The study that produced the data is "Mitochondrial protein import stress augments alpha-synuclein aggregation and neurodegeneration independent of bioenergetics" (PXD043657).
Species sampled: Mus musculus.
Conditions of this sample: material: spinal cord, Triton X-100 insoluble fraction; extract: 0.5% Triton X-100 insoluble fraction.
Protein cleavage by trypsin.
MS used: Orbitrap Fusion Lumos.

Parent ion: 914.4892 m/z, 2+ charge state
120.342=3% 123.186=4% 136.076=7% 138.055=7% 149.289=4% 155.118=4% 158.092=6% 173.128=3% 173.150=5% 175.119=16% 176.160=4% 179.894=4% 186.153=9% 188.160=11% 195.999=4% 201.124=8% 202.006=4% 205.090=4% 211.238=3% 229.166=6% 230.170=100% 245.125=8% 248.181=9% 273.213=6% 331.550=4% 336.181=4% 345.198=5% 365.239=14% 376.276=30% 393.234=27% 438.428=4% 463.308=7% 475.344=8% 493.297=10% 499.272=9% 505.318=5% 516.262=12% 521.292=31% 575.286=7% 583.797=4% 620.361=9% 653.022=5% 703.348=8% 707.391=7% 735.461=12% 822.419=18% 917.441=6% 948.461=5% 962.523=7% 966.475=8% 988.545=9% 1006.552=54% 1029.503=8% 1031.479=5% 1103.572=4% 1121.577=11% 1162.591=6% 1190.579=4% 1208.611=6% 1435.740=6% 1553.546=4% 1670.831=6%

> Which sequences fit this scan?
1) [+229.1629]-YQVSDGSLTVTSVSR (0.99)

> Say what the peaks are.
175.119: y1+, 1006.552: y10+, 1121.577: y11+, 1208.611: y12+, 1435.740: y14+, 393.234: b1+, 521.292: b2+, 620.361: b3+, 707.391: b4+, 822.419: b5+, 966.475: b7+, 158.092: y1-NH3+, 245.125: y2-NH3+, 988.545: y10-H2O+, 1103.572: y11-H2O+, 948.461: b7-H2O+, 1162.591: b9-H2O+, 365.239: a1+, 493.297: a2+, 173.128: internal SL-CO, 201.124: internal SL, 136.076: immonium Y, 230.170: whole tag

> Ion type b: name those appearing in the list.
b1, b2, b3, b4, b5 and b7.

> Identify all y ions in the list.
y1, y10, y11, y12 and y14.

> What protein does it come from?
Protein turtle homolog B (Igsf9b, E9PZ19), residues 186 to 200.